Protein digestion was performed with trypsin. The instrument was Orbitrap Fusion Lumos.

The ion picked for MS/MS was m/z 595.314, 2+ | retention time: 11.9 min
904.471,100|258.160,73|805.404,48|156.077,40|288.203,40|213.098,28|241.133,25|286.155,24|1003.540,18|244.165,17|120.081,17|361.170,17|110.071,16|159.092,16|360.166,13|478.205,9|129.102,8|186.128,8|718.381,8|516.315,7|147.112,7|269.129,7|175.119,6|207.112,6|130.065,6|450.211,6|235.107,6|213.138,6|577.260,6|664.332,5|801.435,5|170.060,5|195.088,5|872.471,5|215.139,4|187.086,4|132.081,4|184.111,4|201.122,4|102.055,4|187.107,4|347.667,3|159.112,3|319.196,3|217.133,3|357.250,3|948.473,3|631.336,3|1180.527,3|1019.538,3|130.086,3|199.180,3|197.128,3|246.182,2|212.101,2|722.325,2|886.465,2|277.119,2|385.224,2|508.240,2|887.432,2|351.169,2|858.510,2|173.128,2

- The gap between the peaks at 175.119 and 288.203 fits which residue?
  gap=113.084; residue=leucine or isoleucine (L/I); residue mass=113.084

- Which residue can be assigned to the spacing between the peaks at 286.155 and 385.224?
  The residue matching the gap of 99.069 is valine (V), residue mass 99.068.

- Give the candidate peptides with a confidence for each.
  WVVSSDLDLR
Confidence: high, 99%

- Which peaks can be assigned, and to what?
  159.092 = Imm-W | 159.112 = int(VS-CO) | 175.119 = y1 | 187.107 = int(VS) | 258.160 = a2 | 286.155 = b2 | 288.203 = y2 | 385.224 = b3 | 516.315 = y4 | 631.336 = y5 | 805.404 = y7 | 886.465 = y8-H2O | 904.471 = y8 | 1003.540 = y9

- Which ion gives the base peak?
  Ion: y8. m/z: 904.471. Corresponds to the last 8 residues (VSSDLDLR), charge 1+.

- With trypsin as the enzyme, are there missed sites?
  No, none.

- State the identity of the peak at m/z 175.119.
  The peak at m/z 175.119 belongs to y1, i.e. the last residue (R), charge 1+.